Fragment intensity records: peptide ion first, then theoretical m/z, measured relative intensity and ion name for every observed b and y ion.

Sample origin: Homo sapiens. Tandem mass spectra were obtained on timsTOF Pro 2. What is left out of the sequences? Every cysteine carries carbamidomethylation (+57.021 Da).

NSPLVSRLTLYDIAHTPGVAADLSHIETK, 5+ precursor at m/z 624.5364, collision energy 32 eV
248.1605  58 "y(2)+"
299.1350  51 "b(3)+"
357.6927  83 "y(6)++"
414.2347  44 "y(7)++"
490.2871  32 "y(4)+"
507.2667  42 "y(9)++"
542.7853  56 "y(10)++"
592.3195  48 "y(11)++"
627.3461  26 "y(5)+"
669.3566  70 "y(13)++"
714.3781  100 "y(6)+"
719.8804  66 "y(14)++"
788.4099  41 "y(15)++"
827.4622  68 "y(7)+"
880.4705  54 "y(17)++"
891.4809  35 "b(16)++"
942.4891  47 "y(8)+"
968.5180  30 "b(18)++"
1013.5262  17 "y(9)+"
1053.5708  48 "b(20)++"
1084.5634  30 "y(10)+"
1146.6028  66 "b(22)++"
1337.7059  21 "y(13)+"

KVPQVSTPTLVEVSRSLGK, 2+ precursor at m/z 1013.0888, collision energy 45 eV
404.2504  100 "y(4)+"
740.4301  29 "b(7)+"
875.4945  59 "y(8)+"
938.5306  56 "b(9)+"
974.5629  76 "y(9)+"
1051.6146  38 "b(10)+"
1285.7474  61 "y(12)+"

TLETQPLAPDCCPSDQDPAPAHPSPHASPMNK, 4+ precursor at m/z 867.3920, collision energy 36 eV
489.2490  35 "y(4)+"
533.2609  71 "y(10)++"
573.2878  67 "b(5)+"
769.8802  70 "y(15)++"
783.4247  30 "b(7)+"
784.3770  100 "y(7)+"
827.3937  71 "y(16)++"
854.4618  61 "b(8)+"
1040.9789  62 "y(20)++"
1065.5146  14 "y(10)+"
1226.5721  14 "b(11)+"
1386.6028  30 "b(12)+"

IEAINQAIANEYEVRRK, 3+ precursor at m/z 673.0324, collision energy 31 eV
243.1339  23 "b(2)+"
314.1711  57 "b(3)+"
344.2166  31 "y(5)++"
427.2551  9 "b(4)+"
541.2980  14 "b(5)+"
547.2911  27 "y(8)++"
582.8096  20 "y(9)++"
639.3517  33 "y(10)++"
669.3566  38 "b(6)+"
674.8702  24 "y(11)++"
738.8995  45 "y(12)++"
740.3937  24 "b(7)+"
795.9210  93 "y(13)++"
852.4630  60 "y(14)++"
853.4778  24 "b(8)+"
857.9416  11 "b(15)++"
887.9816  100 "y(15)++"
924.5149  17 "b(9)+"
952.5029  48 "y(16)++"

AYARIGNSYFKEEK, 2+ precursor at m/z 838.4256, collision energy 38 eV
276.1554  28 "y(2)+"
405.1980  100 "y(3)+"
533.2930  99 "y(4)+"
680.3614  48 "y(5)+"
833.4265  48 "b(8)+"
996.4897  45 "b(9)+"
1101.5211  48 "y(9)+"
1143.5582  19 "b(10)+"
1271.6531  65 "b(11)+"

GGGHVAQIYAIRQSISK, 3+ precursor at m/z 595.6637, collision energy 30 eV
234.1448  22 "y(2)+"
309.1306  24 "b(4)+"
347.2289  13 "y(3)+"
408.1990  34 "b(5)+"
416.2560  19 "y(7)++"
442.2247  17 "b(9)++"
477.7432  17 "b(10)++"
479.2361  25 "b(6)+"
533.3062  5 "y(9)++"
562.3195  7 "y(5)+"
589.8482  17 "y(10)++"
607.2947  36 "b(7)+"
612.3358  19 "b(12)++"
653.8775  37 "y(11)++"
676.3651  18 "b(13)++"
689.3961  100 "y(12)++"
718.4206  10 "y(6)+"
719.8811  44 "b(14)++"
720.3787  29 "b(8)+"
738.9303  57 "y(13)++"
776.4232  25 "b(15)++"
807.4597  27 "y(14)++"
819.9391  16 "b(16)++"
831.5047  9 "y(7)+"
835.9705  20 "y(15)++"
883.4421  12 "b(9)+"
902.5418  20 "y(8)+"
954.4792  7 "b(10)+"
1065.6051  7 "y(9)+"
1067.5632  10 "b(11)+"
1178.6892  6 "y(10)+"
1223.6644  9 "b(12)+"